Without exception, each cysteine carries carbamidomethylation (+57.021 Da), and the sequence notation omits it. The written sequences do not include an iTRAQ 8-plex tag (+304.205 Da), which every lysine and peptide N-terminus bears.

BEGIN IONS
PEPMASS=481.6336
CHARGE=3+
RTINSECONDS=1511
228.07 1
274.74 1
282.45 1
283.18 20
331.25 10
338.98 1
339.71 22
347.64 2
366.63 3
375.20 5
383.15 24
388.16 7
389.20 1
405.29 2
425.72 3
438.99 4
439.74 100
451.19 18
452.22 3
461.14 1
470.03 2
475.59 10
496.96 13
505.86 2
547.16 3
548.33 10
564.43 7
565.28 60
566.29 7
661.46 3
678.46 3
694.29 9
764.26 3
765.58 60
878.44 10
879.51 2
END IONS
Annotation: 439.74 (b5++), 565.28 (y2+), 383.15 (b4++), 339.71 (y3++), 283.18 (y2++), 451.19 (y1+), 496.96 (b6++), 548.33 (y2-NH3+), 475.59 (prec-H2O+++), 878.44 (b5+), 694.29 (b3+), 566.29 (y2+ isotope), 375.20 (y4++), 452.22 (y1+ isotope), 547.16 (b2+), 678.46 (y3+), 347.64 (b3++), 879.51 (b5+ isotope)
Possible sequences:
1) ELFAINK, confident, 99%
Formula: C53[13C]14H111N15[15N]2O17
Precursor error: +2.5 ppm
Matched intensity: 74%
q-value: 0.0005
Precursor neutral mass: 1441.879 Da
Order taken from the database: E1-L2

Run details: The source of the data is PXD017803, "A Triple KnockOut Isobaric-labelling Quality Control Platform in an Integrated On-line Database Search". The sample comes from Saccharomyces cerevisiae. Digestion: trypsin. Fragmented using CID. Fragment masses are of low resolution, good to about 0.5 m/z.